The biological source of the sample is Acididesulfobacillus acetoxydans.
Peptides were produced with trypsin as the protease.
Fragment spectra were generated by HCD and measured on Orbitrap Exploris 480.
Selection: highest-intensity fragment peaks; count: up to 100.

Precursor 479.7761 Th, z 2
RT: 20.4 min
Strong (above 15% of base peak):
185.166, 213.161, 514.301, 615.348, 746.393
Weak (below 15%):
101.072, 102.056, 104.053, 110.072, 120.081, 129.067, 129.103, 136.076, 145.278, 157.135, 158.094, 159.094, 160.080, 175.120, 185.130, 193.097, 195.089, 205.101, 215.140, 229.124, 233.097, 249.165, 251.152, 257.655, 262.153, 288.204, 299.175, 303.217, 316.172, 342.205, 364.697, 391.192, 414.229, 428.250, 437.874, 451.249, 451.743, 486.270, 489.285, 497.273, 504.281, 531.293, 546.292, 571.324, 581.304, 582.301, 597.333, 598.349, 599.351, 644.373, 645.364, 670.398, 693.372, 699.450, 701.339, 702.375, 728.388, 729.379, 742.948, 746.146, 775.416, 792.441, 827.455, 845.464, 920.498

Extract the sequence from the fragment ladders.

The precursor at m/z 479.7761, charge 2+, has a neutral mass of 957.538 Da.

y ladder from the C-terminus, baseline water + proton = 19.018:
y1 175.120: +156.102 = R
y2 288.204: +113.084 = L/I
y4 514.301: +226.097 = a gap, perhaps E + P
y5 615.348: +101.047 = T
y6 746.393: +131.045 = M
y7 845.464: +99.071 = V
MH+ - last y ion: 113.08 = L/I

These steps get as far as LVMT[226.097]LR, leaving the gaps open. L stands for leucine or isoleucine, which have the same mass.

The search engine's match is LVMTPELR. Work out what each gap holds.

226.097: PE, 226.095 by calculation
Total: 957.532 Da calculated, 957.538 Da from the precursor.

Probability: 99%
Explained peaks:
102.056,immonium E
104.053,immonium M
158.094,y1-NH3+
175.120,y1+
185.166,a2+
205.101,int MT-CO
213.161,b2+
233.097,int MT
257.655,y4++
288.204,y2+
299.175,y5-H2O++
364.697,y6-H2O++
414.229,y7-H2O++
497.273,y4-NH3+
514.301,y4+
597.333,y5-H2O+
615.348,y5+
746.393,y6+
827.455,y7-H2O+
845.464,y7+
Further peaks fit a co-eluting peptide: LAMIGVAER, 2+, precursor 480.28. Ions: b2+ 185.130, b3+ 316.172, y5+ 531.293, y6+ 644.373, y7+ 775.416